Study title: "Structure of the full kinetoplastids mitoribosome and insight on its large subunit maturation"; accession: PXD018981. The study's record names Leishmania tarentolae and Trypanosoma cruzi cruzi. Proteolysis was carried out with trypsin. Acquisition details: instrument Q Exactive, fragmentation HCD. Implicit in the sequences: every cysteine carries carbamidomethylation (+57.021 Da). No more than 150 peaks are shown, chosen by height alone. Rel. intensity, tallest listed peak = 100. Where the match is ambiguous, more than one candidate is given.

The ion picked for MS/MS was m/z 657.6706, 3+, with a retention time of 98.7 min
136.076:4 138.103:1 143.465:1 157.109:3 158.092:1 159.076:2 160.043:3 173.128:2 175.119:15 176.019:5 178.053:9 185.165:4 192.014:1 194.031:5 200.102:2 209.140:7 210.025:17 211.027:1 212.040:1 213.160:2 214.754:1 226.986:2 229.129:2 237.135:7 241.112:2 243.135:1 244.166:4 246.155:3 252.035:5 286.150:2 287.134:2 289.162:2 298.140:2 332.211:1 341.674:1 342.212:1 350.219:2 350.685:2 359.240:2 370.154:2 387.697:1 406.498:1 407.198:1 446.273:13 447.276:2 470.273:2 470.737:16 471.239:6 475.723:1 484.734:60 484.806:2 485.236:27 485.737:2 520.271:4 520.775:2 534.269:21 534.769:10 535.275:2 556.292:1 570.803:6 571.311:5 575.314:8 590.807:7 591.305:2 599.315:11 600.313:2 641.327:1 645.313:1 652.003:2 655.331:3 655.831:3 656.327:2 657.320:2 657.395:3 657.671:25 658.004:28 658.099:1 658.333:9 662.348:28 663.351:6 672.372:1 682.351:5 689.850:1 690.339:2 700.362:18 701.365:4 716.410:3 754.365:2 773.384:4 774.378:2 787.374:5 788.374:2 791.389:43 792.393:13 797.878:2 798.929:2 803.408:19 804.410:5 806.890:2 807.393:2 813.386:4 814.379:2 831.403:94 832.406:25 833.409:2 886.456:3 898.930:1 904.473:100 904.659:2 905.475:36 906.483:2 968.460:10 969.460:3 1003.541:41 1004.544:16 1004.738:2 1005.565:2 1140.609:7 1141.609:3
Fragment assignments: 904.473 -> y8; 831.403 -> b7; 484.734 -> b8 2+; 791.389 -> y7; 1003.541 -> y9; 905.475 -> y8 isotope; 662.348 -> y6; 658.004 -> prec 3+ isotope; 485.236 -> b8 2+ isotope; 832.406 -> b7 isotope; 657.671 -> prec 3+; 534.269 -> b9 2+; 803.408 -> a7; 700.362 -> b6; 1004.544 -> y9 isotope; 175.119 -> y1; 792.393 -> y7 isotope; 446.273 -> y4; 599.315 -> b5; 534.769 -> b9 2+ isotope; 968.460 -> b8; 658.333 -> prec 3+ 2nd isotope; 575.314 -> y5; 209.140 -> int HV-CO; 590.807 -> b10 2+; 237.135 -> int HV; 1140.609 -> y10; 570.803 -> y10 2+; 663.351 -> y6 isotope; 682.351 -> b6-H2O; 804.410 -> a7 isotope; 701.365 -> b6 isotope; 813.386 -> b7-H2O; 185.165 -> int VL-CO; 773.384 -> y7-H2O; 655.331 -> b11 2+; 1141.609 -> y10 isotope; 886.456 -> y8-H2O; 246.155 -> y2; 655.831 -> b11 2+ isotope; 157.109 -> y1-H2O; 969.460 -> b8 isotope; 600.313 -> b5 isotope; 229.129 -> y2-NH3; 814.379 -> b7-NH3; 213.160 -> int VL; 906.483 -> y8 2nd isotope; 485.737 -> b8 2+ 2nd isotope; 806.890 -> b14 2+; 797.878 -> b14-H2O 2+; 833.409 -> b7 2nd isotope; 359.240 -> y3; 350.685 -> b6 2+; 350.219 -> int HVL; 470.273 -> b4; 535.275 -> b9 2+ 2nd isotope; 690.339 -> b12-NH3 2+; 754.365 -> b13-H2O 2+; 591.305 -> b10 2+ isotope; 447.276 -> y4 isotope; 807.393 -> b14 2+ isotope; 370.154 -> int TMH; 286.150 -> b2; 656.327 -> b11 2+ 2nd isotope; 672.372 -> a6; 407.198 -> b7-H2O 2+; 342.212 -> y3-NH3; 158.092 -> y1-NH3; 243.135 -> int LE; 689.850 -> b12-H2O 2+
Proposed peptide: REALETMHVLESESLAR
Reliability: high
PTMs: none; Chemical formula: C82H139N25O29S; Precursor mass error: +0.4 ppm; Cleavages seen: 14 of 16; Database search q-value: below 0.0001; From protein: Uncharacterized protein (LtaPh_2209500, A0A640KGX4); Location: 416-432; Organism: Leishmania tarentolae; Precursor neutral mass: 1969.990 Da; Order not shown by the fragments: R1-E2, A3-L4